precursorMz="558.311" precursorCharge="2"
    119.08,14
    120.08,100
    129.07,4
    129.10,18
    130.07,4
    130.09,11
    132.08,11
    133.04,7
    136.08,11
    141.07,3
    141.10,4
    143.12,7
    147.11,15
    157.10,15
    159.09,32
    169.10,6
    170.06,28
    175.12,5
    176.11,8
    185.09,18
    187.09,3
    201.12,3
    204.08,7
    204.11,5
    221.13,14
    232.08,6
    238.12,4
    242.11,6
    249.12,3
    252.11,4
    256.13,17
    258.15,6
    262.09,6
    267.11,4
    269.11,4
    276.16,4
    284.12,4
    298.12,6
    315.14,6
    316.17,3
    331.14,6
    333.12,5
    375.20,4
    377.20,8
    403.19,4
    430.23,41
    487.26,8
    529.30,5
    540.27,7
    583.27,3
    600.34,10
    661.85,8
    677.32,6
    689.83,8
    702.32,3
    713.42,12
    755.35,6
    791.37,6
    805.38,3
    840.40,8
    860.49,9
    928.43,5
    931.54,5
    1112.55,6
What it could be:
1. SPAFLAVPGEK [99%]
PTMs: none | Elemental formula: C52H82N12O15 | Explained intensity: 48% | Bond coverage: 8 of 10 | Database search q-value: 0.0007 | Neutral mass: 1114.607 Da
Fragment annotation:
    119.08,14 ?
    120.08,100 imm F
    129.07,4 ?
    129.10,18 y1-H2O
    130.07,4 ?
    130.09,11 y1-NH3
    132.08,11 ?
    133.04,7 ?
    136.08,11 ?
    141.07,3 ?
    141.10,4 internal PA-CO
    143.12,7 ?
    147.11,15 y1
    157.10,15 a2
    159.09,32 ?
    169.10,6 internal PA
    170.06,28 ?
    175.12,5 ?
    176.11,8 ?
    185.09,18 b2
    187.09,3 ?
    201.12,3 ?
    204.08,7 ?
    204.11,5 ?
    221.13,14 ?
    232.08,6 ?
    238.12,4 b3-H2O
    242.11,6 ?
    249.12,3 ?
    252.11,4 ?
    256.13,17 b3
    258.15,6 y2-H2O
    262.09,6 ?
    267.11,4 ?
    269.11,4 ?
    276.16,4 y2
    284.12,4 internal PGE
    298.12,6 ?
    315.14,6 ?
    316.17,3 internal PAF
    331.14,6 ?
    333.12,5 ?
    375.20,4 ?
    377.20,8 ?
    403.19,4 ?
    430.23,41 y4
    487.26,8 ?
    529.30,5 y5
    540.27,7 ?
    583.27,3 ?
    600.34,10 y6
    661.85,8 ?
    677.32,6 ?
    689.83,8 ?
    702.32,3 ?
    713.42,12 y7
    755.35,6 ?
    791.37,6 ?
    805.38,3 ?
    840.40,8 ?
    860.49,9 y8
    928.43,5 ?
    931.54,5 ?
    1112.55,6 ?

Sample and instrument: Protein cleavage by trypsin. The fragmentation method was HCD, and the measurements were made on Orbitrap Exploris 240.